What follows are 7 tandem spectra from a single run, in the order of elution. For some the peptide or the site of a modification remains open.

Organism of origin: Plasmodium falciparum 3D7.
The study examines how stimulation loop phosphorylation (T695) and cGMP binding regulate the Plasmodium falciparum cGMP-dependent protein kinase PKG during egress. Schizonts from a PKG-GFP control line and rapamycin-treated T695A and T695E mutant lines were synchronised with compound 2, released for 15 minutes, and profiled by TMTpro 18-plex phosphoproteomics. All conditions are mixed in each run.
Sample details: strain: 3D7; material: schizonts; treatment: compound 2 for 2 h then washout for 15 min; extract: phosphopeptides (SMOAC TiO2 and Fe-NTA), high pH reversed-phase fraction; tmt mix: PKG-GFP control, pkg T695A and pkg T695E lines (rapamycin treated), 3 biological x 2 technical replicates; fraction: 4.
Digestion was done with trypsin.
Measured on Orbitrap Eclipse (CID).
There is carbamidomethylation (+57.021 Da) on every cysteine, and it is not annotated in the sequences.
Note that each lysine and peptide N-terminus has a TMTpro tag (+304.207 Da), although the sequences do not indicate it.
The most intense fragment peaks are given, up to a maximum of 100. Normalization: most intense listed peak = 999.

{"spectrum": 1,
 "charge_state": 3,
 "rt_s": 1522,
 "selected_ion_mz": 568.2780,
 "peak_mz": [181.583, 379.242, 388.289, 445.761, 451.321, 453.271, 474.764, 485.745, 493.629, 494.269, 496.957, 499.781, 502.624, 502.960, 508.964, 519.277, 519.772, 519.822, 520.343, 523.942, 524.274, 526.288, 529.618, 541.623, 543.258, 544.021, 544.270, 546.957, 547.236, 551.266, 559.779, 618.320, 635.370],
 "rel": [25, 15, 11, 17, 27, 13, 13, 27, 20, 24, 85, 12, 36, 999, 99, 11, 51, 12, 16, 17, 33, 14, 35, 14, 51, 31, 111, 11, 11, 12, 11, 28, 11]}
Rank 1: RRGT[Phospho]DDS[Phospho]K
Confidence: high, 90%
Share of listed intensity explained: 10%
Peak assignments:
ion	m/z
b4-H3PO4^2+	379.242
y1	451.321
b5^2+	485.745
b6-H3PO4^2+	494.269
y2-H3PO4	520.343
b6^2+	543.258
y2	618.320
y3-H3PO4	635.370

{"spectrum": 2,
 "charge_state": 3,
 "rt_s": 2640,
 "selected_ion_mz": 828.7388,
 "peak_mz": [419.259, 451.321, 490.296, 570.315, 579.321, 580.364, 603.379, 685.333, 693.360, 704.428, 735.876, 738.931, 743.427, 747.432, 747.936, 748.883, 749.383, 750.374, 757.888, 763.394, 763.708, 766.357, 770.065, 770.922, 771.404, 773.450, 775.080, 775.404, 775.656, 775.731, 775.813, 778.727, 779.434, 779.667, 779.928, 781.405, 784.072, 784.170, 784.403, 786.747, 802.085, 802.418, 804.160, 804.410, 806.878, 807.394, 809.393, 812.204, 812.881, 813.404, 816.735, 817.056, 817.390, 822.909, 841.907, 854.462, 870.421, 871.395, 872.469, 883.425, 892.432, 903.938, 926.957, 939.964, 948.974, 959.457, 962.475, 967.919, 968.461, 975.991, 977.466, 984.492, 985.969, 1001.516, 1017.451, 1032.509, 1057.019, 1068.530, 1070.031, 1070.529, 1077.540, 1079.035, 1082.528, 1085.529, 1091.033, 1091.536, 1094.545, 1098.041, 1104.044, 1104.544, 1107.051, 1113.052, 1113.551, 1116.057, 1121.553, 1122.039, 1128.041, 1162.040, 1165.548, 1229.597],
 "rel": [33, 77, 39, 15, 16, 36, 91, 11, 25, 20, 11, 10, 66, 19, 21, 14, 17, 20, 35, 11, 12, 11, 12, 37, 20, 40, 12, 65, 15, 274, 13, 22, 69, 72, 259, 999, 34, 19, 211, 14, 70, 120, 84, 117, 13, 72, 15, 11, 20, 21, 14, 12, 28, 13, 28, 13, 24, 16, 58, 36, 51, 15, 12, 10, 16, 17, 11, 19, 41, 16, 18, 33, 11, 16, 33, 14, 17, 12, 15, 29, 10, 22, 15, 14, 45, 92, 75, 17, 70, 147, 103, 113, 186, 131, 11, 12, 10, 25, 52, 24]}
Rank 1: NAITS[Phospho]NNRNNEEYEK
Confidence: very high, 98%
Share of listed intensity explained: 18%
Peak assignments:
ion	m/z
b1	419.259
y1	451.321
b2	490.296
b8-H3PO4^2+	579.321
y2	580.364
b3	603.379
b9^2+	685.333
y8^2+	693.360
b4	704.428
y3	743.427
y9^2+	750.374
b11-H3PO4^2+	757.888
b5-H3PO4	773.450
b11^2+	806.878
y10^2+	807.394
y11-H3PO4^2+	841.907
y4-H2O	854.462
b12^2+	871.395
y4	872.469
y12-H3PO4^2+	892.432
b13-H3PO4^2+	903.938
y13-H3PO4^2+	948.974
b14-H3PO4^2+	968.461
y5-NH3	984.492
y5	1001.516
b14^2+	1017.451
y7	1229.597

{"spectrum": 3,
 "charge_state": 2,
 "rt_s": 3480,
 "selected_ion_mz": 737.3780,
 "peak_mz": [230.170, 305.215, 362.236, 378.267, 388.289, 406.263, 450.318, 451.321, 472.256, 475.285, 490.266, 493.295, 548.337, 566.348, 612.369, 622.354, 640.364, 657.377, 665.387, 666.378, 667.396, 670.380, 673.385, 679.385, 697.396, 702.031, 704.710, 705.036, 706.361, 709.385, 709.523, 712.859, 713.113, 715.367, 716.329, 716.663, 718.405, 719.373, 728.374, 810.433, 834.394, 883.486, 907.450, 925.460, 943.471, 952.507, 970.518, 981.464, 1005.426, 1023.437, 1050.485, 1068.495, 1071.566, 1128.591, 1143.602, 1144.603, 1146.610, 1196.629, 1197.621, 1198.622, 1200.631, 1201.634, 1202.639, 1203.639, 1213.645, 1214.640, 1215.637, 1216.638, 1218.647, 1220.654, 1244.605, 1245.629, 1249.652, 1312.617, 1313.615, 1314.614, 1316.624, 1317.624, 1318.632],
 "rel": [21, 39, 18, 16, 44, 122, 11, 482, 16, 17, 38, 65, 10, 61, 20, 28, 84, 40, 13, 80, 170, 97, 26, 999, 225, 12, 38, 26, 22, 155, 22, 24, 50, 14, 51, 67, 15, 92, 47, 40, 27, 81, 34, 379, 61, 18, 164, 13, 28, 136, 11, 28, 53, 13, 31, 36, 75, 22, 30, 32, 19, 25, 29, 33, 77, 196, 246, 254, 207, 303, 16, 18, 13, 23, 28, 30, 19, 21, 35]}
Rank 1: TSFS[Phospho]TDK
Confidence: very high, 99%
Share of listed intensity explained: 35%
Peak assignments:
ion	m/z
intact tag	305.215
a1	378.267
b1	406.263
y1	451.321
b2-H2O	475.285
b2	493.295
y2-H2O	548.337
y2	566.348
a3	612.369
b3-H2O	622.354
b3	640.364
y3	667.396
b4-H3PO4	709.385
prec-H2O^2+	728.374
b5-H3PO4	810.433
y4	834.394
y5-H3PO4	883.486
b6-H3PO4	925.460
y6-H3PO4	970.518
y5	981.464
b6-H2O	1005.426
b6	1023.437
y6-H2O	1050.485
y6	1068.495

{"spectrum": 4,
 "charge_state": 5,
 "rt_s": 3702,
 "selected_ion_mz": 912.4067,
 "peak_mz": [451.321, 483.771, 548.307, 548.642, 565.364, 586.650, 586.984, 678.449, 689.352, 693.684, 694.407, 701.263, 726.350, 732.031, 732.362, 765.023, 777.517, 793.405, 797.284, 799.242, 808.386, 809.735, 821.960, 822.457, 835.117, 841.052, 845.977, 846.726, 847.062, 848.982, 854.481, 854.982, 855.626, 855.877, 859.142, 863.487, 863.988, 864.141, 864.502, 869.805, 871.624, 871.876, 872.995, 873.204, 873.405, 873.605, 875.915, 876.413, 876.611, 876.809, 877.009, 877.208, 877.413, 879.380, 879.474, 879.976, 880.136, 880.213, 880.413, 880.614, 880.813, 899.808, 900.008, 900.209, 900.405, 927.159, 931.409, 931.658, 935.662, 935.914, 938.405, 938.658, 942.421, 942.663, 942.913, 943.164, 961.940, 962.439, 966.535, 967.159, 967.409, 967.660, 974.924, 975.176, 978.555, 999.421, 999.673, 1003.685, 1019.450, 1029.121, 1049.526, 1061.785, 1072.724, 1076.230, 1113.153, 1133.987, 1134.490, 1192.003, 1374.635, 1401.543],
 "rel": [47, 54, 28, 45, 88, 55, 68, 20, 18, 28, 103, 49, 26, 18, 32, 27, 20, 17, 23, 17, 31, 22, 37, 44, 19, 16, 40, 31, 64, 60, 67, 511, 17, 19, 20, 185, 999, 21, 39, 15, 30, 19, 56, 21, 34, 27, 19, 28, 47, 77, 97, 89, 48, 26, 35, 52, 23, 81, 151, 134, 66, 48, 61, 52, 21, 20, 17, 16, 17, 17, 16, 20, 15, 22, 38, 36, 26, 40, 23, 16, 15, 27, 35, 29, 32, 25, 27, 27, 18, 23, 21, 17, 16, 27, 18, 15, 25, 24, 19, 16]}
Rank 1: RNIYDEKDDS[Phospho]HDDNDDGDNMENHM[Oxidation]NGIENK
Confidence: low, 60%
Could also be: RNIYDEKDDS[Phospho]HDDNDDGDNM[Oxidation]ENHMNGIENK - very low, 30%
Peak assignments, assuming the first:
ion	m/z
y1	451.321
b5^2+	483.771
b8^3+	548.307
b8^3+ isotope	548.642
y2	565.364
b9^3+	586.650
b9^3+ isotope	586.984
y3	694.407
b12^3+	726.350
b8^2+	821.960
b8^2+ isotope	822.457
b15^3+	841.052
y12^2+	875.915
y12^2+ isotope	876.413
b16^3+	879.380
b9^2+	879.474
b9^2+ isotope	879.976
y14^2+	961.940
y14^2+ isotope	962.439
b5	966.535
y6	978.555
y15^2+	1019.450
y17^2+	1133.987
y17^2+ isotope	1134.490

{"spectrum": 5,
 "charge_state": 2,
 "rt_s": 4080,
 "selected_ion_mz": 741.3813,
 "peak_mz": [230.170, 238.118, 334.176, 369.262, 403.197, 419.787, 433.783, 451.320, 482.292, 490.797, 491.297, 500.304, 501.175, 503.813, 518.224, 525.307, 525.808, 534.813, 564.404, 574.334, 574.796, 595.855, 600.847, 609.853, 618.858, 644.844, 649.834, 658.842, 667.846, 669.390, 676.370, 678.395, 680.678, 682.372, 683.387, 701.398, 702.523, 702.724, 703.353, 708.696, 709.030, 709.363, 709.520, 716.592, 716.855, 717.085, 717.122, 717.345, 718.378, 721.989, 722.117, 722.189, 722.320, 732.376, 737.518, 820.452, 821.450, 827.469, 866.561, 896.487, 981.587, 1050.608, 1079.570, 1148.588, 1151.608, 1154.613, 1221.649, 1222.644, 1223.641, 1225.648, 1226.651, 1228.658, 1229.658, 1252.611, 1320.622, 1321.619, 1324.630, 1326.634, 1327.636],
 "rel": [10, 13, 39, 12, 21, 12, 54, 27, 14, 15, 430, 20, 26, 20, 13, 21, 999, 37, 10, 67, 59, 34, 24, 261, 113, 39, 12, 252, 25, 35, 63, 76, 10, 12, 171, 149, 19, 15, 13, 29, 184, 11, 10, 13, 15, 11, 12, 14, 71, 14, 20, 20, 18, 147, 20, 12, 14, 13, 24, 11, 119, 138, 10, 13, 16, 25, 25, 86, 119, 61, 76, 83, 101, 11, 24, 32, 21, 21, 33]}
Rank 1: KEDS[Phospho]PAF
Confidence: very high, 99%
Share of listed intensity explained: 45%
Peak assignments:
ion	m/z
y3	334.176
y4-H3PO4	403.197
y4	501.175
y5-H3PO4	518.224
b4-H3PO4^2+	525.808
b5-H3PO4^2+	574.334
b4^2+	574.796
b6-H3PO4^2+	609.853
b6-H2O^2+	649.834
b6^2+	658.842
a1	709.520
prec-H2O^2+	732.376
b1	737.518
b2	866.561
b3	981.587
b4-H3PO4	1050.608
b4	1148.588

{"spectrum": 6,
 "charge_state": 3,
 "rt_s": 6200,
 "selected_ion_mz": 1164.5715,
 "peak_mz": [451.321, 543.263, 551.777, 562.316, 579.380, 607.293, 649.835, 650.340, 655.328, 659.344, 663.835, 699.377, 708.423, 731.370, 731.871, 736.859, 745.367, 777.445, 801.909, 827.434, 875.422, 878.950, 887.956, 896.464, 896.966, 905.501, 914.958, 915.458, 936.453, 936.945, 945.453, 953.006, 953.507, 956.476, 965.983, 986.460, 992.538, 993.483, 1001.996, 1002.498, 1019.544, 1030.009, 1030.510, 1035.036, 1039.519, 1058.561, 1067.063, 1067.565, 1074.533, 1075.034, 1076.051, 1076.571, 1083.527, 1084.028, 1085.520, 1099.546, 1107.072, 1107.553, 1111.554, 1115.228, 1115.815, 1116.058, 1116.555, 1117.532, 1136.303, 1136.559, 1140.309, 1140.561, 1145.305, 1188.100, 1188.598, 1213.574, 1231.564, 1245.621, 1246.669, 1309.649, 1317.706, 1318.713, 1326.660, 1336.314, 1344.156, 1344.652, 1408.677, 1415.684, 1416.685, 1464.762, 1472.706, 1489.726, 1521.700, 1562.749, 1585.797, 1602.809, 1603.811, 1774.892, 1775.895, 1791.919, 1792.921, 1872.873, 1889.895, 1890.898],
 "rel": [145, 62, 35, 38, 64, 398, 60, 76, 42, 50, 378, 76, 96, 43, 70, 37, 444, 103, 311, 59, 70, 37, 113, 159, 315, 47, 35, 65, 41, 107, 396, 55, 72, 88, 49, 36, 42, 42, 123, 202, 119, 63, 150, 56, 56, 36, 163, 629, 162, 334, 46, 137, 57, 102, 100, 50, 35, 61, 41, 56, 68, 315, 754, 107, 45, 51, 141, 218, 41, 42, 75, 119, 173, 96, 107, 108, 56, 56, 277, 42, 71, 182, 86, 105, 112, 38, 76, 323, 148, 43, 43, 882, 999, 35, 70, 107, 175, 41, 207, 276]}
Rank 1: QEHQEEQIYLPETFALNNQS[Phospho]EQK
Confidence: very high, 99%
Share of listed intensity explained: 71%
Peak assignments:
ion	m/z
y1	451.321
b6^2+	543.263
b2	562.316
y2	579.380
b7^2+	607.293
b8-NH3^2+	655.328
PETFAL internal	659.344
b8^2+	663.835
b3	699.377
y3	708.423
b9-NH3^2+	736.859
b9^2+	745.367
y4-H3PO4	777.445
b10^2+	801.909
b4	827.434
y4	875.422
y13-H3PO4^2+	896.464
y13-H3PO4^2+ isotope	896.966
y5-H3PO4	905.501
b12^2+	914.958
b12^2+ isotope	915.458
y13-H2O^2+	936.453
y13-NH3^2+	936.945
y13^2+	945.453
y14-H3PO4^2+	953.006
y14-H3PO4^2+ isotope	953.507
b5	956.476
y5-NH3	986.460
y14-NH3^2+	993.483
y14^2+	1001.996
y14^2+ isotope	1002.498
y6-H3PO4	1019.544
b14-H2O^2+	1030.009
b14-NH3^2+	1030.510
b15^2+	1074.533
b15^2+ isotope	1075.034
y15^2+	1083.527
y15^2+ isotope	1084.028
b6	1085.520
y6	1117.532
b17^2+	1188.100
b17^2+ isotope	1188.598
b7	1213.574
y7	1231.564
y8-H3PO4	1246.669
y9-H3PO4	1317.706
y9-H3PO4 isotope	1318.713
b8	1326.660
y8	1344.652
y9	1415.684
y9 isotope	1416.685
b9-NH3	1472.706
b9	1489.726
y22-NH3^2+	1521.700
y10	1562.749
b10-NH3	1585.797
b10	1602.809
b10 isotope	1603.811
y13-H3PO4	1791.919
y13-H3PO4 isotope	1792.921
y13-NH3	1872.873
y13	1889.895
y13 isotope	1890.898

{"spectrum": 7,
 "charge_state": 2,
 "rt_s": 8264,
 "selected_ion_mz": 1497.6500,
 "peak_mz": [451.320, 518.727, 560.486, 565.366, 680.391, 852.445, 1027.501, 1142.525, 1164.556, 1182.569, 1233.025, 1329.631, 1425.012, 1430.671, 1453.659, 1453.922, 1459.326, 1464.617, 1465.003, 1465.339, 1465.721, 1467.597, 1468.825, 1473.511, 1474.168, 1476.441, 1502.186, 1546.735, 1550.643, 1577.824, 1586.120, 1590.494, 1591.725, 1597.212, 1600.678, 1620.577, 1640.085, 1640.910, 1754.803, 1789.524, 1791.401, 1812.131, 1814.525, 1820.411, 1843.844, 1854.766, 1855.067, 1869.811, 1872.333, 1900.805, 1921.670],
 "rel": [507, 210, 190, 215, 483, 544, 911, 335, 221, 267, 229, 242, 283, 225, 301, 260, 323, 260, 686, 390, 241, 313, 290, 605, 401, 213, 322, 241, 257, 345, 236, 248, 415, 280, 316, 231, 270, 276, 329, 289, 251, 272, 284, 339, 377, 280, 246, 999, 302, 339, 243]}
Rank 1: FLGDDNSEFDFYDYS[Phospho]DNDK
Confidence: very high, 99%
Share of listed intensity explained: 33%
Peak assignments:
ion	m/z
y1	451.320
b2	565.366
y3	680.391
b5	852.445
y6-H3PO4	1027.501
y7-H3PO4	1142.525
b8-H2O	1164.556
b8	1182.569
b9	1329.631
y9	1550.643
b11	1591.725
b12	1754.803
b13	1869.811